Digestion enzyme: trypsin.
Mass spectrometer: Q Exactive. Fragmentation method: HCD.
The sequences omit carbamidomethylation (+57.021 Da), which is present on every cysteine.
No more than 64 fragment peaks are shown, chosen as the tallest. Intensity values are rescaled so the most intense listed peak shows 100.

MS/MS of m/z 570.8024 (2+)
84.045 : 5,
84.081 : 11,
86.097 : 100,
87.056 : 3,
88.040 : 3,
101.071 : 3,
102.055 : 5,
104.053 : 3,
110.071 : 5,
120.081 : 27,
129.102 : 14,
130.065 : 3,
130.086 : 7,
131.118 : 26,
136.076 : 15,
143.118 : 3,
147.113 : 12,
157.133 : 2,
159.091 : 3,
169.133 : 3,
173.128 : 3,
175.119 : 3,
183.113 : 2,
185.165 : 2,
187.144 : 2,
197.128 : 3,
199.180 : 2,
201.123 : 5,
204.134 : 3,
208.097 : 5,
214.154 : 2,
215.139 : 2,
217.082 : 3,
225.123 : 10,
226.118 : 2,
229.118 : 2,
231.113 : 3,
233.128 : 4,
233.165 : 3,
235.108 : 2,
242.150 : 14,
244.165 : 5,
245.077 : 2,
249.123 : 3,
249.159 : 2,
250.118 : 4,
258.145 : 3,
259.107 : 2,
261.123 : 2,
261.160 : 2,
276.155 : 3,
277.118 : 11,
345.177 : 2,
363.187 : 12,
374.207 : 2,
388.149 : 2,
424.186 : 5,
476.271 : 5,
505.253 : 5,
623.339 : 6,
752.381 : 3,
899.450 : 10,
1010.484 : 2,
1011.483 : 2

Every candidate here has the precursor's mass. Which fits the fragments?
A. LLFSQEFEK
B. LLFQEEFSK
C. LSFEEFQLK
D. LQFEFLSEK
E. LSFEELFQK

It is D, LQFEFLSEK.

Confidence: 0.99
Marked peaks: imm. E-H2O (84.045) | imm. K-NH3 (84.081) | imm. L/I (86.097) | imm. Q (101.071) | imm. E (102.055) | imm. F (120.081) | y1-H2O (129.102) | y1-NH3 (130.086) | y1 (147.113) | internal-LS-CO (173.128) | internal-LS-H2O (183.113) | internal-LS (201.123) | a2 (214.154) | internal-SE (217.082) | b2-NH3 (225.123) | internal-FL-CO (233.165) | b2 (242.150) | internal-FE-CO (249.123) | y2-H2O (258.145) | internal-FE-H2O (259.107) | internal-FL (261.160) | y2 (276.155) | internal-FE (277.118) | y3-H2O (345.177) | y3 (363.187) | internal-FEF (424.186) | y4 (476.271) | y8-H2O++ (505.253) | y5 (623.339) | y6 (752.381) | y7 (899.450) | y8-NH3 (1010.484) | y8-NH3 isotope (1011.483)